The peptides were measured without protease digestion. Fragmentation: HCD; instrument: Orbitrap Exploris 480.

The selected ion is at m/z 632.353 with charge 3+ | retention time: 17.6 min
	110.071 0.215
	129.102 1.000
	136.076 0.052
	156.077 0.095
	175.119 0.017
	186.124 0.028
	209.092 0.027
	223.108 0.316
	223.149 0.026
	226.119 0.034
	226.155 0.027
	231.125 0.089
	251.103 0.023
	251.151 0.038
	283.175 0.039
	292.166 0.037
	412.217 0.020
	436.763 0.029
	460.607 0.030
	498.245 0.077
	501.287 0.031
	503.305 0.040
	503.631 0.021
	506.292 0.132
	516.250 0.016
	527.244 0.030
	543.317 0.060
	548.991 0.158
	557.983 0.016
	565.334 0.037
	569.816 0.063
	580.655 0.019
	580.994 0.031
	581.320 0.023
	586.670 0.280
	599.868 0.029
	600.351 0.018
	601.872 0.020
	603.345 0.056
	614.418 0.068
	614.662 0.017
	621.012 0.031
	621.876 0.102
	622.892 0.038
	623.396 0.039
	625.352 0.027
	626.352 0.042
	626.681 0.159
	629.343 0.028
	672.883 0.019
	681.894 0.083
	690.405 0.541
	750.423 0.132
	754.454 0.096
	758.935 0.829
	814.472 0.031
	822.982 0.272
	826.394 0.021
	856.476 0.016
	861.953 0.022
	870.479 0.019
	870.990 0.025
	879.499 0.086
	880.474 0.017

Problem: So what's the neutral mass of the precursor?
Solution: From (m/z − 1.00728) × 3 we get 1894.037 Da.

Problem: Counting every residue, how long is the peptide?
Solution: It has 14 residues.

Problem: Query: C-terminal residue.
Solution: Histidine (H).

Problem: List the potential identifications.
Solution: SYKHLKHERLRKYH (probable, 90%)

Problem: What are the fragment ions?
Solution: 110.071 is imm(H), 136.076 is imm(Y), 156.077 is y1+, 223.108 is a2+, 251.103 is b2+, 251.151 is int(HL), 292.166 is int(YK), 436.763 is y6++, 498.245 is b4-H2O+, 501.287 is y7++, 506.292 is y11+++, 548.991 is y12+++, 569.816 is y8++, 581.320 is b9-H2O++, 603.345 is y13+++, 625.352 is y9-NH3++, 626.352 is parent-H2O+++, 626.681 is parent-NH3+++, 629.343 is b5+, 681.894 is y10-NH3++, 690.405 is y10++, 750.423 is y11-NH3++, 758.935 is y11++, 814.472 is y12-NH3++, 822.982 is y12++